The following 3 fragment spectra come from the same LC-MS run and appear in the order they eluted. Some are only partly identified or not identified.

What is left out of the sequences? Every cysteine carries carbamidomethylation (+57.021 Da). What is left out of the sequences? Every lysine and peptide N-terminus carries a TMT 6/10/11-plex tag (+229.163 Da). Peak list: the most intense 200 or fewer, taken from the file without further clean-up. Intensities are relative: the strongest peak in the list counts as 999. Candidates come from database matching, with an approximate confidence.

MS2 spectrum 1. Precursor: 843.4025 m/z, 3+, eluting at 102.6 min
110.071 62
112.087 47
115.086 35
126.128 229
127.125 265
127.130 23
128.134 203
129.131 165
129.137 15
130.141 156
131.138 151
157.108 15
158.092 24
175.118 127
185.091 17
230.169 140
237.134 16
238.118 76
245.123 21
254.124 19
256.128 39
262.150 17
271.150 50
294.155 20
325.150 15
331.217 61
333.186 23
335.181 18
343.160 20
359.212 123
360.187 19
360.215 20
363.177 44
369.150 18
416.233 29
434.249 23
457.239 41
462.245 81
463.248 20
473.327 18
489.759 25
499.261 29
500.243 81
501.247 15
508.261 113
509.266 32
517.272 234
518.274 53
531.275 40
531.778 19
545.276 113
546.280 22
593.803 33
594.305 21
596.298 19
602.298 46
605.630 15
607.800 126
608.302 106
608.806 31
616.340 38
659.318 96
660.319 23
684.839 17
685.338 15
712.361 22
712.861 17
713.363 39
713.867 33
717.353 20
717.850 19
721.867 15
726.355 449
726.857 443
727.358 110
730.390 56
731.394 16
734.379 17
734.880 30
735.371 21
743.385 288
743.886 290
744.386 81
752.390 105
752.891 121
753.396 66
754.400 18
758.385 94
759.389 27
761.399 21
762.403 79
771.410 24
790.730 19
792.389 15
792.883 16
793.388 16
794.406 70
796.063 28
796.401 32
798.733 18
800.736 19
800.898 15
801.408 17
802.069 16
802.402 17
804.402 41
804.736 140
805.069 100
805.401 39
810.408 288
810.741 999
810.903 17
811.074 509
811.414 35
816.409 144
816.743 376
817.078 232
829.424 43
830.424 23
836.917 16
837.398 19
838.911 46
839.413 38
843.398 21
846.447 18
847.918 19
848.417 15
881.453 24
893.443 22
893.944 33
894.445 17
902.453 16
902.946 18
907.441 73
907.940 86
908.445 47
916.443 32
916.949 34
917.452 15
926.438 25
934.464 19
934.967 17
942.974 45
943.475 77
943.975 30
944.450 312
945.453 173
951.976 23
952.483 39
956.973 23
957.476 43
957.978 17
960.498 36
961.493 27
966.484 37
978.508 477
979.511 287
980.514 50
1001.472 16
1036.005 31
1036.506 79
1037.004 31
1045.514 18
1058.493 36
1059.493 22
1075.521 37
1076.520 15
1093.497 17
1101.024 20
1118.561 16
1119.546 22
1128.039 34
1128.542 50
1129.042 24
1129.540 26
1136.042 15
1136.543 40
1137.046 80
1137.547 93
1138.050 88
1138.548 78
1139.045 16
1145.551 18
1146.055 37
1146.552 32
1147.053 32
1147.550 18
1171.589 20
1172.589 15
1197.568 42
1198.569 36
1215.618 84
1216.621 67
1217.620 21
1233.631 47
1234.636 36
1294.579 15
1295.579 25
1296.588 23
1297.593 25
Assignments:
- 175.12: y1 +R
- 262.15: y2 +S
- 333.19: y3 +A
- 517.27: y5 +PS
- 616.34: y6 +V
- 881.45: y9 +AGH
- 978.51: y10 +P
- 489.76: y10^2
- 359.21: b1 +E
- 416.23: b2 +G
- 545.28: b3 +E
- 602.30: b4 +G
- 659.32: b5 +G
- 758.39: b6 +V
- 829.42: b7 +A
- 944.45: b8 +D
- 1001.47: b9 +G
- 1058.49: b10 +G
- 607.80: b11^2 +R
- 684.84: b13^2 +PG
- 157.11: y1-18
- 158.09: y1-17
- 245.12: y2-17
- 499.26: y5-18
- 500.24: y5-17
- 960.50: y10-18
- 531.28: y11-98^2
- 1118.56: y12-98
- 1215.62: y13-98
- 1295.58: y13-18
- 743.39: y16-98^2
- 800.90: y17-98^2
- 942.97: y21-98^2
- 1036.01: y23-98^2
- 926.44: b8-18
- 1197.57: b11-17
- 726.36: b14-98^2
- 838.91: b17-98^2
- 907.44: b18-98^2
- 956.97: b19-98^2
- 331.22: a1
- 730.39: a6
- 837.40: parent-17^3
- 185.09: int. PS
- 237.13: int. HV
- 238.12: int. PSA-18
- 256.13: int. PSA
- 271.15: int. GGR
- 294.16: int. GHV
- 343.16: int. EGGV
- 363.18: int. PAGH
- 462.25: int. PAGHV
- 110.07: imm. H
- 112.09: imm. R-17
- 230.17: intact tag
- 126.13: reporter
- 127.13: reporter
- 127.13: reporter
- 128.13: reporter
- 129.13: reporter
- 129.14: reporter
- 130.14: reporter
- 131.14: reporter
- 360.22: b1 iso1
- 463.25: int. PAGHV iso1
- 501.25: y5-17 iso1
- 518.27: y5 iso1
- 531.78: y11-98^2 iso1
- 546.28: b3 iso1
- 608.30: b11^2 iso1
- 608.81: b11^2 iso2
- 660.32: b5 iso1
- 685.34: b13^2 iso1
- 726.86: b14-98^2 iso1
- 727.36: b14-98^2 iso2
- 731.39: a6 iso1
- 743.89: y16-98^2 iso1
- 744.39: y16-98^2 iso2
- 759.39: b6 iso1
- 830.42: b7 iso1
- 839.41: b17-98^2 iso1
- 907.94: b18-98^2 iso1
- 908.45: b18-98^2 iso2
- 943.48: y21-98^2 iso1
- 943.98: y21-98^2 iso2
- 945.45: b8 iso1
- 957.48: b19-98^2 iso1
- 957.98: b19-98^2 iso2
- 961.49: y10-18 iso1
- 979.51: y10 iso1
- 980.51: y10 iso2
- 1036.51: y23-98^2 iso1
- 1037.00: y23-98^2 iso2
- 1059.49: b10 iso1
- 1198.57: b11-17 iso1
- 1216.62: y13-98 iso1
- 1217.62: y13-98 iso2
- 1296.59: y13-18 iso1
- 1297.59: y13-18 iso2
Candidates:
1. EGEGGVADGGRPGT[Phospho]PAGHVPSASR picked at isotope +1	99%

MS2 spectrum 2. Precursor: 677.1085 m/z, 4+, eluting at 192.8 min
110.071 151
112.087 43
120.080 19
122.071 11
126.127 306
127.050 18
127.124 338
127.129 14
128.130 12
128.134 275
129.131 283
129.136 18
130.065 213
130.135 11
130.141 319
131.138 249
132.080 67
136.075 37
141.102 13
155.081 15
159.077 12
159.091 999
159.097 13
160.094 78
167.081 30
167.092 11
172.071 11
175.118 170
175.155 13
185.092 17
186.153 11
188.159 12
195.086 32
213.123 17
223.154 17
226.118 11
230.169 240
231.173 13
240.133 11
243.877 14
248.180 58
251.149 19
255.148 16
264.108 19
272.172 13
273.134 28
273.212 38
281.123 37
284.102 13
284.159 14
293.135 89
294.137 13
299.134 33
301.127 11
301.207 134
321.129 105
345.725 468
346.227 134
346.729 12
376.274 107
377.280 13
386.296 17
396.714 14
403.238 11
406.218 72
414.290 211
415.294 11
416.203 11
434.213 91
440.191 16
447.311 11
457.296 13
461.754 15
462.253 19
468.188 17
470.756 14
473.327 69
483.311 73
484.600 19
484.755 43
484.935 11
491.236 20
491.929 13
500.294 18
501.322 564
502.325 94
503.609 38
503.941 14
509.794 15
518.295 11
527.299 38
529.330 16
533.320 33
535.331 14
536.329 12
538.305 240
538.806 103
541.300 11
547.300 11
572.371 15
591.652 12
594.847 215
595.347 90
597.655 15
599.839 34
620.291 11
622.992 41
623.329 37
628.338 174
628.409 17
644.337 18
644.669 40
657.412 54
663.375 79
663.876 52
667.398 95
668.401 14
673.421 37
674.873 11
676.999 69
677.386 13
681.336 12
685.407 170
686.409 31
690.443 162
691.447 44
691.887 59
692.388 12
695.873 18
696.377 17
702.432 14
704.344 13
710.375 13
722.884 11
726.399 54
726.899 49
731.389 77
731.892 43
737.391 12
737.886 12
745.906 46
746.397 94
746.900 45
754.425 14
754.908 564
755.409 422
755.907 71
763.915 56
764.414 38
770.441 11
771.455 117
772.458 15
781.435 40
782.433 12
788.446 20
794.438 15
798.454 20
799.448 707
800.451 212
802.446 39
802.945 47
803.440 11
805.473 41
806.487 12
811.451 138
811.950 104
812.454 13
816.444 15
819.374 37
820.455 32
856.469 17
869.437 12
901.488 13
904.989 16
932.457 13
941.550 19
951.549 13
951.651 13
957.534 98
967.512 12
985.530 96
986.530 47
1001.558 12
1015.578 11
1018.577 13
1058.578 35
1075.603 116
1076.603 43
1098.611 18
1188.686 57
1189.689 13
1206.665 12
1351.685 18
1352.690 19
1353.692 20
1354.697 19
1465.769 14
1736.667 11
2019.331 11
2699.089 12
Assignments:
- 175.12: y1 +R
- 690.44: y4 +TGK
- 345.73: y4^2
- 805.47: y5 +D
- 403.24: y5^2
- 1018.58: y7 +NV
- 509.79: y7^2
- 1075.60: y8 +G
- 538.31: y8^2
- 1188.69: y9 +L
- 594.85: y9^2
- 663.38: y10^2 +H
- 691.89: y11^2 +G
- 301.21: b1 +A
- 414.29: b2 +L
- 501.32: b3 +S
- 685.41: b5 +PS
- 799.45: b6 +N
- 985.53: b7 +W
- 1098.61: b8 +L
- 572.37: y3-17
- 673.42: y4-17
- 788.45: y5-17
- 1001.56: y7-17
- 1058.58: y8-17
- 726.40: y12-98^2
- 754.91: y13-98^2
- 811.45: y14-98^2
- 483.31: b3-18
- 667.40: b5-18
- 781.44: b6-18
- 967.51: b7-18
- 273.21: a1
- 386.30: a2
- 473.33: a3
- 657.41: a5
- 771.46: a6
- 957.53: a7
- 1352.69: parent^2
- 159.08: int. TG
- 167.08: int. SP-18
- 167.09: int. GH-28
- 172.07: int. GN
- 185.09: int. SP
- 195.09: int. GH
- 223.15: int. HL-28
- 251.15: int. HL
- 273.13: int. NW-28
- 281.12: int. PSN-18
- 299.13: int. PSN
- 301.13: int. NW
- 110.07: imm. H
- 112.09: imm. R-17
- 159.09: imm. W
- 230.17: intact tag
- 126.13: reporter
- 127.12: reporter
- 127.13: reporter
- 128.13: reporter
- 128.13: reporter
- 129.13: reporter
- 129.14: reporter
- 130.14: reporter
- 130.14: reporter
- 131.14: reporter
- 160.09: imm. W iso1
- 231.17: intact tag iso1
- 346.23: y4^2 iso1
- 346.73: y4^2 iso2
- 415.29: b2 iso1
- 502.33: b3 iso1
- 538.81: y8^2 iso1
- 595.35: y9^2 iso1
- 663.88: y10^2 iso1
- 668.40: b5-18 iso1
- 686.41: b5 iso1
- 691.45: y4 iso1
- 692.39: y11^2 iso1
- 726.90: y12-98^2 iso1
- 755.41: y13-98^2 iso1
- 755.91: y13-98^2 iso2
- 772.46: a6 iso1
- 782.43: b6-18 iso1
- 800.45: b6 iso1
- 811.95: y14-98^2 iso1
- 812.45: y14-98^2 iso2
- 986.53: b7 iso1
- 1076.60: y8 iso1
- 1189.69: y9 iso1
Candidates:
1. ALSPSNWLGS[Phospho]GHLGNVDTGKR picked at isotope +1	99%

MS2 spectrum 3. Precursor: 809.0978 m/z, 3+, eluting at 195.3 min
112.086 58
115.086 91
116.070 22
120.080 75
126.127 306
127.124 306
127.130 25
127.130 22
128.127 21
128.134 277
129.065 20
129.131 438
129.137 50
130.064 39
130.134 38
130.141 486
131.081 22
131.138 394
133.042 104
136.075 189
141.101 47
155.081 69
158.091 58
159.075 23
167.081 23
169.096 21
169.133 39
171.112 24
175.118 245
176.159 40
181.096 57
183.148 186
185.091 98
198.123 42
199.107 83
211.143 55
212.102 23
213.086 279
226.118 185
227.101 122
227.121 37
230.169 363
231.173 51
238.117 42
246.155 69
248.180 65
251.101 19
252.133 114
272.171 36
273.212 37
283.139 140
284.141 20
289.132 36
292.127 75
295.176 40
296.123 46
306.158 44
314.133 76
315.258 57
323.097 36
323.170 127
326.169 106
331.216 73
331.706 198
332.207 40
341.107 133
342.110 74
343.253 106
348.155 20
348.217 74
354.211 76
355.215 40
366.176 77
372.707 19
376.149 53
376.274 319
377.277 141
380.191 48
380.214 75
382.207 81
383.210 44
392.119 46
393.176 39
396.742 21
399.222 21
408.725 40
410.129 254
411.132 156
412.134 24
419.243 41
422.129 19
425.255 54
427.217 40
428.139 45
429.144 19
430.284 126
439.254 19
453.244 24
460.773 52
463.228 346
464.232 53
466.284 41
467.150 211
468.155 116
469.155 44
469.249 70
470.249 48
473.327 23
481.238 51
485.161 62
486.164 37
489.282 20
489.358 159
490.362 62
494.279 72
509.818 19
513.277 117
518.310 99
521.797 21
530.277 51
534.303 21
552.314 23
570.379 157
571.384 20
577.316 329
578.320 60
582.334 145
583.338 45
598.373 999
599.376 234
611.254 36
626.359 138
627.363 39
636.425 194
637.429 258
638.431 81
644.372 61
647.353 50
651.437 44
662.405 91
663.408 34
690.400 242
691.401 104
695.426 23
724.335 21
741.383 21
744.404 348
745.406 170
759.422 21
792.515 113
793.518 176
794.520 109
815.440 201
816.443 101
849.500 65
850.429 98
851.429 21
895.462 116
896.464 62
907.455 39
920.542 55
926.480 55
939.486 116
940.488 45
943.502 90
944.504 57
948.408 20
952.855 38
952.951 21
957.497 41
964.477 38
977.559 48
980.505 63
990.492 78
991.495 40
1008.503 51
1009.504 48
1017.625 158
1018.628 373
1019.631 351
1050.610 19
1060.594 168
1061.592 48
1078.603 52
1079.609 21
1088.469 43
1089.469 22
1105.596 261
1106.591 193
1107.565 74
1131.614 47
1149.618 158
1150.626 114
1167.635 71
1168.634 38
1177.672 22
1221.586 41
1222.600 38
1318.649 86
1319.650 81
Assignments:
- 175.12: y1 +R
- 246.16: y2 +A
- 611.25: y5 +PT[Phospho]S
- 724.34: y6 +L
- 343.25: b1 +I
- 430.28: b2 +S
- 598.37: b4 +PA
- 695.43: b5 +P
- 849.50: b7 +PG
- 920.54: b8 +A
- 977.56: b9 +G
- 1078.60: b10 +T
- 1177.67: b11 +V
- 158.09: y1-17
- 513.28: y5-98
- 626.36: y6-98
- 741.38: y7-98
- 939.49: y9-98
- 1149.62: y11-98
- 1060.59: b10-18
- 315.26: a1
- 570.38: a4
- 1050.61: a10
- 226.12: int. PGA
- 252.13: int. PPG
- 283.14: int. PGAG
- 296.12: int. PTD-18
- 314.13: int. PTD
- 323.17: int. APPG
- 326.17: int. DLP
- 380.19: int. PPGAG
- 427.22: int. IPTD
- 481.24: int. PPGAGT
- 112.09: imm. R-17
- 230.17: intact tag
- 126.13: reporter
- 127.12: reporter
- 127.13: reporter
- 127.13: reporter
- 128.13: reporter
- 128.13: reporter
- 129.13: reporter
- 129.14: reporter
- 130.13: reporter
- 130.14: reporter
- 131.14: reporter
- 227.12: int. PGA iso1
- 231.17: intact tag iso1
- 284.14: int. PGAG iso1
- 571.38: a4 iso1
- 599.38: b4 iso1
- 627.36: y6-98 iso1
- 940.49: y9-98 iso1
- 1061.59: b10-18 iso1
- 1079.61: b10 iso1
- 1150.63: y11-98 iso1
Candidates:
1. ISPAPPGAGTVPIPTDLPT[Phospho]SAR picked at isotope +1	50%
2. ISPAPPGAGTVPIPT[Phospho]DLPTSAR picked at isotope +1	20%
3. ISPAPPGAGTVPIPTDLPTS[Phospho]AR picked at isotope +1	15%
4. ISPAPPGAGT[Phospho]VPIPTDLPTSAR picked at isotope +1	15%

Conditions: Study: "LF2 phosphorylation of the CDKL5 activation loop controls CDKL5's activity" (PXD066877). The material is from Chlamydomonas reinhardtii. The sample: method: TMT 6-plex, Q Exactive Plus. For digestion, trypsin was used. Fragmentation | HCD.